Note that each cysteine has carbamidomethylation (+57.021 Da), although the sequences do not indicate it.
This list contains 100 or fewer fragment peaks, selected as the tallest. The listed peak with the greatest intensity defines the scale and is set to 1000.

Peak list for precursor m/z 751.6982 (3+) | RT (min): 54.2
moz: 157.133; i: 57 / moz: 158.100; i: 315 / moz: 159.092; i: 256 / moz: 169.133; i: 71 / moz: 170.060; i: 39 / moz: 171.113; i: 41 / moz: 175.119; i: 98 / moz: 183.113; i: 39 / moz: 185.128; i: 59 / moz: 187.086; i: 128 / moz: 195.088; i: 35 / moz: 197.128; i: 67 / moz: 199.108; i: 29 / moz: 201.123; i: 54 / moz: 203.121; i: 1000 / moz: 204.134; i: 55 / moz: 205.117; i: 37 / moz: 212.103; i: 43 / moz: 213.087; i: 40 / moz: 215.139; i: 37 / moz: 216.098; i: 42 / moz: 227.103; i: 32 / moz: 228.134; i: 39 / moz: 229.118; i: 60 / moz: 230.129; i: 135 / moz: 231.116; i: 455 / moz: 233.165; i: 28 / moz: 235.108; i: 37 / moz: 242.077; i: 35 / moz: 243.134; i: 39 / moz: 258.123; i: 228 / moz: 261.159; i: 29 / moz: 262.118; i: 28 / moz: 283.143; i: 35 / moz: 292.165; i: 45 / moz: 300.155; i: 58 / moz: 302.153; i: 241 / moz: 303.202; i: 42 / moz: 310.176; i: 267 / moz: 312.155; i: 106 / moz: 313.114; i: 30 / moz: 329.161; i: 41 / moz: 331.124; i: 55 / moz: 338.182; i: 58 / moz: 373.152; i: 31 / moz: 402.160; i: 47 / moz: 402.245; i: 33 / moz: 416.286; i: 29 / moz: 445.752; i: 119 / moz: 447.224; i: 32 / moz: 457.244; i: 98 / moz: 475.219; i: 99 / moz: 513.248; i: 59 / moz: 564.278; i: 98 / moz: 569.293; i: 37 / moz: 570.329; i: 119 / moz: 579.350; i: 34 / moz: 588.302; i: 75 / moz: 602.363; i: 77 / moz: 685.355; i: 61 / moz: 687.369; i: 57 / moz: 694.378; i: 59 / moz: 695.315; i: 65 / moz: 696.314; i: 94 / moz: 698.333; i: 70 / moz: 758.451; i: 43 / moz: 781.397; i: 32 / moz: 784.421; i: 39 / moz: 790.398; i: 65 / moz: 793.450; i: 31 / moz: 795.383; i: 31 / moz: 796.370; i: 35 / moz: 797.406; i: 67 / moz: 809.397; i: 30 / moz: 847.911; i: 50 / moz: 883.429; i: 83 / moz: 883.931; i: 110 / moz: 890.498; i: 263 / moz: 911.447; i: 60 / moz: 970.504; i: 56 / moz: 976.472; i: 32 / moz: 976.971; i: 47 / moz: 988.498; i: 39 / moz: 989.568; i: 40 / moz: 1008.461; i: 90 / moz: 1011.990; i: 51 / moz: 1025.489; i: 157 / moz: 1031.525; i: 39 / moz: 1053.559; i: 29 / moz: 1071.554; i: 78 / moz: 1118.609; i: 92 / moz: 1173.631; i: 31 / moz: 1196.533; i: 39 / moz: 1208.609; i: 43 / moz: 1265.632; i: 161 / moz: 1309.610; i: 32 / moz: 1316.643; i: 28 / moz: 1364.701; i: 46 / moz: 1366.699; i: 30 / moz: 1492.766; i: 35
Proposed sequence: MVAWADSGAVGHTWVDLFYK (0.99)
Modified residues: none | Formula: C106H149N25O28S | Precursor error: +0.1 ppm | Bonds covered: 16 of 19 | Protein: Extracellular protein (VSAL_II0252, B6EQM9) | Position in protein: 81-100 | Species: Aliivibrio salmonicida | Neutral mass: 2252.073 Da
Explained peaks:
* 159.092 = Imm-W
* 171.113 = internal VA
* 195.088 = internal GH
* 201.123 = internal DL-CO
* 203.121 = a2
* 216.098 = internal SGA
* 228.134 = internal GAV
* 229.118 = internal DL
* 230.129 = internal AW-CO
* 231.116 = b2
* 233.165 = internal LF-CO
* 258.123 = internal AW
* 261.159 = internal LF
* 292.165 = y2-H2O
* 302.153 = b3
* 310.176 = y2
* 329.161 = internal AWA
* 331.124 = internal ADSG
* 373.152 = internal WAD
* 457.244 = y3
* 570.329 = y4
* 685.355 = y5
* 781.397 = y14-H2O++
* 784.421 = y6
* 790.398 = y14++
* 847.911 = y15++
* 883.429 = y16++
* 883.931 = y16++ 13C
* 970.504 = y7
* 976.472 = y17++
* 976.971 = y17++ 13C
* 1011.990 = y18++
* 1071.554 = y8
* 1208.609 = y9
* 1265.632 = y10
* 1364.701 = y11
* 1492.766 = y13

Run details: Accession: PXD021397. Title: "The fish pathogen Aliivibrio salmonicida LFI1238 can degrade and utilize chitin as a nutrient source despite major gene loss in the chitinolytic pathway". The origin of the sample is Aliivibrio salmonicida LFI1238. Conditions of this sample: strain: LFI1238; medium: minimal medium with 1% beta-chitin as sole carbon source; time: mid-exponential phase. The proteins underwent trypsin digestion. Mass spectrometer Q Exactive, fragmentation HCD.